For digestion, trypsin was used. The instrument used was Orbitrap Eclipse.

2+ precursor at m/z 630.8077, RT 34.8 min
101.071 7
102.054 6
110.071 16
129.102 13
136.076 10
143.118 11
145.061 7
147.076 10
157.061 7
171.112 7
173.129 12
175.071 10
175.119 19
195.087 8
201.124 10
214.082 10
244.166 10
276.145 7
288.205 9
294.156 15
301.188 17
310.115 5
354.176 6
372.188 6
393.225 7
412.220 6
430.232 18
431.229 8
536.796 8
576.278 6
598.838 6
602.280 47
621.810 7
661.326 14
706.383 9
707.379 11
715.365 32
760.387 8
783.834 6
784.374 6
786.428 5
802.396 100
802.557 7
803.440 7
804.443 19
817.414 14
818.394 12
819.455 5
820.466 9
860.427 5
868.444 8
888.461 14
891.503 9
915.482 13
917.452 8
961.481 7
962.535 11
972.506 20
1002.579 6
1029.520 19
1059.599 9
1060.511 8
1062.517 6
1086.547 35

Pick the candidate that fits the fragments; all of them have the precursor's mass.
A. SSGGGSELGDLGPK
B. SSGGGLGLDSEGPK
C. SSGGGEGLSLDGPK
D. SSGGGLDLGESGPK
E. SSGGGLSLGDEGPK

Option E.

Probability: 99%
Fragment matches: 802.396 [y8], 602.280 [y6], 1086.547 [y12], 715.365 [y7], 972.506 [y10], 1029.520 [y11], 430.232 [y4], 301.188 [y3], 129.102 [y1-H2O], 915.482 [y9], 173.129 [int(LS-CO)], 143.118 [int(GL-CO)], 214.082 [b3-H2O], 147.076 [a2], 175.071 [b2], 201.124 [int(LS)], 244.166 [y2], 171.112 [int(GL)], 145.061 [int(SG)], 157.061 [b2-H2O], 412.220 [y4-H2O], 102.054 [immonium E]